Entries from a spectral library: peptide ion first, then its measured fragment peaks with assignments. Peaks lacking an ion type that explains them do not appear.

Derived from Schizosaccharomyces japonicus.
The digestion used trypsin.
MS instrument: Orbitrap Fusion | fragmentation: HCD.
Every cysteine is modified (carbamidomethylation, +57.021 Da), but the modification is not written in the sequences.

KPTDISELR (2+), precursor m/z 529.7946
101.11 3 a(1)
175.12 3 y(1)
209.13 3 b(2)-NH3
226.15 10 b(2)
288.20 16 y(2)
442.22 4 b(4)
465.75 19 y(8)++
504.28 13 y(4)
520.79 24 p-H2O++
521.29 44 p-NH3++
617.36 13 y(5)
732.39 18 y(6)
771.39 7 b(7)
815.43 8 y(7)-H2O
833.44 39 y(7)
930.49 100 y(8)
P(correct): 0.99